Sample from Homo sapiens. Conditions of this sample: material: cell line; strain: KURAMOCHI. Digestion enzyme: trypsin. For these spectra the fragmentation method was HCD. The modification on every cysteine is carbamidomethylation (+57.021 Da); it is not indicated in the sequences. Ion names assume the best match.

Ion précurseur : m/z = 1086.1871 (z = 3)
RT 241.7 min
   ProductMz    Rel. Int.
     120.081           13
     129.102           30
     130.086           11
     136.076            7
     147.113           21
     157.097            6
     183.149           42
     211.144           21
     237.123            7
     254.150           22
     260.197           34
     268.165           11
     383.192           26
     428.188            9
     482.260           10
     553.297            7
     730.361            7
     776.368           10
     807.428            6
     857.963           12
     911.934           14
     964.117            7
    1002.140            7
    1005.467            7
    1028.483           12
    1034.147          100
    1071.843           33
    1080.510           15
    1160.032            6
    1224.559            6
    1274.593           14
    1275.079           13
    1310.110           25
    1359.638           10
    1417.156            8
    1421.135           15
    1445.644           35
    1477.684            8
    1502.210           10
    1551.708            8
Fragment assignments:
y1	147.113
y2	260.197
y6	730.361
y13(2+)	776.368
y15(2+)	911.934
y19(2+)	1160.032
y21(2+)	1274.593
y22(2+)	1310.110
y23(2+)	1359.638
y24(2+)	1417.156
y26(2+)	1502.210
b1	157.097
b2	254.150
y1-17	130.086
a1	129.102
precursor-17(3+)	1080.510
internal-PI-28	183.149
internal-PI	211.144
internal-PIG	268.165
internal-PIGD	383.192
internal-PIGDV	482.260
internal-PIGDVA	553.297
Imm-F	120.081
Imm-Y	136.076
Sequence: (carb)-LPIGDVATQYFADRDMFCAGRVPEEDLK - 0.90
Mass error: +2.0 ppm; Share of listed intensity explained: 57%; Cleavages seen: 12 of 27; Source protein: T-complex protein 1 subunit eta (CCT7, Q99832); Protein's organism: Homo sapiens; Observed mass: 3255.539 Da; Residues the ladder does not order: I3-G4, T8-Q9, Y10-D13, R14-D15, M16-V22, P23-D26